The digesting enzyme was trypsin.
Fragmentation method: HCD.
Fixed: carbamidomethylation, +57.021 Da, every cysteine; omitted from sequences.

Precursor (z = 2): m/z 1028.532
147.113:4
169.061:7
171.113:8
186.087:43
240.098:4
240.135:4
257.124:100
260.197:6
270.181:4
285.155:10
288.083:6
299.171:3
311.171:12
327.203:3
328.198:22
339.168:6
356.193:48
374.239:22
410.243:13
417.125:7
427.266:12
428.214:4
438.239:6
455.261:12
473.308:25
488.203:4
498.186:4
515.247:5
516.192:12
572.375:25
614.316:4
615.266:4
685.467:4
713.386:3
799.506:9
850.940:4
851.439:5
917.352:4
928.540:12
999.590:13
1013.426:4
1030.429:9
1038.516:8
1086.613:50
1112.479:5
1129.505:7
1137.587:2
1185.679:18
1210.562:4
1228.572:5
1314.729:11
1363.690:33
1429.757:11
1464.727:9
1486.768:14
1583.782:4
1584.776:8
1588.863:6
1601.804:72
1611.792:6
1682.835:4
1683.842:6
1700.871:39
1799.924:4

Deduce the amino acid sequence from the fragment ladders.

The precursor has m/z 1028.532 and charge 2+, which gives a neutral mass of 2055.049 Da.

y series (read from the C-terminus; start 19.018, water plus a proton):
y1 147.113: +128.095 = K
y2 260.197: +113.084 = L/I
y3 374.239: +114.042 = N
y4 473.308: +99.069 = V
y5 572.375: +99.067 = V
y6 685.467: +113.092 = L/I
y7 799.506: +114.039 = N
y8 928.540: +129.034 = E
y9 999.590: +71.050 = A
y10 1086.613: +87.023 = S
y11 1185.679: +99.066 = V
y12 1314.729: +129.050 = E
y13 1429.757: +115.028 = D
y14 1486.768: +57.011 = G
y15 1601.804: +115.036 = a gap consistent with D
y16 1700.871: +99.067 = V
y17 1799.924: +99.053 = V
The whole peptide (MH+) lies 256.13 above the last y ion, matching a gap consistent with Q + Q

b-ion series, N-terminus onward, starting at 1.007 (a proton):
b2 186.087: +185.080 = possibly A + N, or G + Q (order not shown)
b3 257.124: +71.037 = A
b4 356.193: +99.069 = V
b5 455.261: +99.068 = V
b ion 1682.835: +1227.574 = a gap of unknown composition
How far from the last b ion to MH+ minus water? 355.21 = a gap of unknown composition

Partial sequence: {185.080}AVV{115.036}GDEVSAENLVVNLK. L = Leu or Ile.

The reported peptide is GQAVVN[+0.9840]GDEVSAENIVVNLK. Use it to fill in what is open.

185.080 = GQ (calculated 185.080)
115.036 = N[+0.9840] (calculated 115.027)
The whole peptide comes to 2055.048 Da, against 2055.049 measured.

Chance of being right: 99%
Ions assigned: 147.113 is y1; 260.197 is y2; 374.239 is y3; 473.308 is y4; 572.375 is y5; 685.467 is y6; 799.506 is y7; 928.540 is y8; 999.590 is y9; 1086.613 is y10; 1185.679 is y11; 1314.729 is y12; 1429.757 is y13; 1486.768 is y14; 1601.804 is y15; 1700.871 is y16; 850.940 is y16 2+; 1799.924 is y17; 186.087 is b2; 257.124 is b3; 356.193 is b4; 455.261 is b5; 1682.835 is b17; 1584.776 is y15-NH3; 1683.842 is y16-NH3; 169.061 is b2-NH3; 240.098 is b3-NH3; 339.168 is b4-NH3; 438.239 is b5-NH3; 328.198 is a4; 427.266 is a5; 171.113 is internal AV; 270.181 is internal AVV; 288.083 is internal N[+0.9840]GD; 299.171 is internal QAV; 327.203 is internal NIV; 417.125 is internal N[+0.9840]GDE; 428.214 is internal AENI; 851.439 is y16 2+ 13C